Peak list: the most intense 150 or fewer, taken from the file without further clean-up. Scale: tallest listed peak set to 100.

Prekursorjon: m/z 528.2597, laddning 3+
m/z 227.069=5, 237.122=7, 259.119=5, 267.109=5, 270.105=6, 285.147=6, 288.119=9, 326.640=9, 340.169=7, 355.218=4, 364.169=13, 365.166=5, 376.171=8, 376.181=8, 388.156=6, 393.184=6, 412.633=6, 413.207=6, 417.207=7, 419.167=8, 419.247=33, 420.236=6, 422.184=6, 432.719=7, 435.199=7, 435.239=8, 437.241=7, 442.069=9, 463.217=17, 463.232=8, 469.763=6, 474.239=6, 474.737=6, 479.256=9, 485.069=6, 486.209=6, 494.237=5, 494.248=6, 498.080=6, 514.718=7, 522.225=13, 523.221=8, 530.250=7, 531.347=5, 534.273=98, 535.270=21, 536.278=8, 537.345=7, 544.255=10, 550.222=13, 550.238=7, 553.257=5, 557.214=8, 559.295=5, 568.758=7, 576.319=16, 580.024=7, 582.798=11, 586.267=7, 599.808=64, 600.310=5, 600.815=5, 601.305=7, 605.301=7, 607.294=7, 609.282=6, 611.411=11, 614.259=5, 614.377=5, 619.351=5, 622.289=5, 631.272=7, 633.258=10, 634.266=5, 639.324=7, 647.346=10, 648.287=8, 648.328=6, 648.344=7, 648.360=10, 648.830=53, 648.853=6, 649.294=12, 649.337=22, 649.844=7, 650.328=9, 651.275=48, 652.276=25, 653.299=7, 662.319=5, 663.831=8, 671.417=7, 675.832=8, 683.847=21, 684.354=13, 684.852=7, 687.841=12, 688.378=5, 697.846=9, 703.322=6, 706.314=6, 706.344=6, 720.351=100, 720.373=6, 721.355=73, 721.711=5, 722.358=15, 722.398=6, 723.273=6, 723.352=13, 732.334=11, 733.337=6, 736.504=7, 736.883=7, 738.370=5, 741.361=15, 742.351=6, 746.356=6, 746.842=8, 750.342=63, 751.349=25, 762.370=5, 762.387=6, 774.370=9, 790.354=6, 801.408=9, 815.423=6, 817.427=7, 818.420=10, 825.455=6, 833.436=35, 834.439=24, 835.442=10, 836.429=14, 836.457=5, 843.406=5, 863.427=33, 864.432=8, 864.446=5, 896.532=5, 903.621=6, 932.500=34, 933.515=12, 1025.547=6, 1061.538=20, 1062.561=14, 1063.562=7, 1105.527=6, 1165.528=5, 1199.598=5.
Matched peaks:
ion	m/z
y5	720.351
y4	534.273
y5 13C	721.355
y9++	599.808
b7	750.342
b6	651.275
y6	833.436
y7	932.500
y3	419.247
b8	863.427
b7 13C	751.349
b6 13C	652.276
y6 13C	834.439
y11++	683.847
y8	1061.538
y5 13C2	722.358
y12++	741.361
b5	522.225
y11++ 13C	684.354
b7-H2O	732.334
b6-H2O	633.258
y6 13C2	835.442
b3	288.119
b8 13C	864.432
int PHEV	463.232
int APHE	435.199
b11++	639.324
y11++ 13C2	684.852
y10++	648.328
b7-H2O 13C	733.337
b3-H2O	270.105
y6-H2O	815.423
y5-NH3	703.322
y9++ 13C	600.310
int HE	267.109
b6-H2O 13C	634.266
y9++ 13C2	600.815
a5	494.237
Top candidate: TDAPHEVIWDIMR (near certain, 99%)
Modifications: none | Calculated mass: 1581.7610 Da | Precursor mass error: -2.3 ppm | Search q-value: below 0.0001 | Neutral mass: 1581.757 Da | Stretches of unproven order: M12-R13

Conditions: The sample under study is from Adineta vaga. The sample: material: whole animal soluble protein extract. enzyme=trypsin. Acquired on timsTOF Pro.